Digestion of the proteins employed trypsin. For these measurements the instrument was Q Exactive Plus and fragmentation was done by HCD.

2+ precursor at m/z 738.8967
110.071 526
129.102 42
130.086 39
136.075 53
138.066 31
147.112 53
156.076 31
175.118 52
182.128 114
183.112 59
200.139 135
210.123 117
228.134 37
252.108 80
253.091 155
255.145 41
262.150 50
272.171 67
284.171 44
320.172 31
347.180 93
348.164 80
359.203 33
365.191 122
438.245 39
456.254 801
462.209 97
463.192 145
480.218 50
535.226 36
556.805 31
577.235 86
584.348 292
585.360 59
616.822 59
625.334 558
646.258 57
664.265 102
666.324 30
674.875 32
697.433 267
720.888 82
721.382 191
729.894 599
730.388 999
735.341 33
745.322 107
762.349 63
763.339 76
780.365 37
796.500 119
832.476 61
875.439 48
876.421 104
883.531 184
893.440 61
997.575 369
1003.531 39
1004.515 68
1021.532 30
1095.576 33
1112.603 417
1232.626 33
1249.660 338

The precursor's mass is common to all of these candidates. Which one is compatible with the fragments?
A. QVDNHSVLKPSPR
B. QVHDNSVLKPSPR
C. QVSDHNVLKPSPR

B, which is QVHDNSVLKPSPR. Matched b and y fragment ions: 15 for A, 19 for B and 14 for C.

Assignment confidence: almost certain, 99%
Peak labels:
| m/z | ion |
|---|---|
| 110.071 | Imm-H |
| 175.118 | y1 |
| 200.139 | a2 |
| 210.123 | b2-H2O |
| 228.134 | b2 |
| 253.091 | HD internal |
| 255.145 | y2-NH3 |
| 272.171 | y2 |
| 347.180 | b3-H2O |
| 348.164 | b3-NH3 |
| 359.203 | y3 |
| 365.191 | b3 |
| 438.245 | y4-H2O |
| 456.254 | y4 |
| 462.209 | b4-H2O |
| 463.192 | b4-NH3 |
| 480.218 | b4 |
| 556.805 | y10++ |
| 577.235 | b5-NH3 |
| 584.348 | y5 |
| 616.822 | y11-NH3++ |
| 625.334 | y11++ |
| 664.265 | b6-NH3 |
| 697.433 | y6 |
| 729.894 | p-H2O++ |
| 730.388 | p-NH3++ |
| 762.349 | b7-H2O |
| 763.339 | b7-NH3 |
| 780.365 | b7 |
| 796.500 | y7 |
| 875.439 | b8-H2O |
| 876.421 | b8-NH3 |
| 883.531 | y8 |
| 893.440 | b8 |
| 997.575 | y9 |
| 1003.531 | b9-H2O |
| 1004.515 | b9-NH3 |
| 1021.532 | b9 |
| 1095.576 | y10-NH3 |
| 1112.603 | y10 |
| 1232.626 | y11-NH3 |
| 1249.660 | y11 |